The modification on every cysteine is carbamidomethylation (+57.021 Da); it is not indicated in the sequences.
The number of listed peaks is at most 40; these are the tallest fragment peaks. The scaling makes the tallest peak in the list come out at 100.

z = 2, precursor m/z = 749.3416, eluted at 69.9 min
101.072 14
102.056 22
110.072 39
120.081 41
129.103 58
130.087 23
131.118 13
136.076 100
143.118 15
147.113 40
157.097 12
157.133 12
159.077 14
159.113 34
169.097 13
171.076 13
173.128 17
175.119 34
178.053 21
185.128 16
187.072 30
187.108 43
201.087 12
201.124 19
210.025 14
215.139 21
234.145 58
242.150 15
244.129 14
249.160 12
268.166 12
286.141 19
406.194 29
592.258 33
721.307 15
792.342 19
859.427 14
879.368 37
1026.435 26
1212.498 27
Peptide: VSVGEFSAEGEGN[Deamidated]SK, 99%
Chemical formula: C62H96N16O27
Precursor error: +3.7 ppm
Matched intensity: 62%
Bond coverage: 10 of 14
Taxon: Homo sapiens
Neutral mass: 1496.669 Da
Assignments: y2 (234.145), y1-H2O (129.103), b2 (187.108), imm(F) (120.081), y1 (147.113), y9 (879.368), a2 (159.113), y6 (592.258), int(GE) (187.072), y4 (406.194), y12 (1212.498), y10 (1026.435), y1-NH3 (130.087), imm(E) (102.056), y8 (792.342), int(VGE) (286.141), y7 (721.307), int(SA) (159.077), int(SVG) (244.129), b2-H2O (169.097), int(AE) (201.087), int(VG) (157.097), b3-H2O (268.166)

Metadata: The biological source of the sample is Homo sapiens. Sample conditions: material: breast tumour tissue (FFPE) spiked with super-SILAC mix. Proteolysis: trypsin. MS/MS fragmentation: HCD.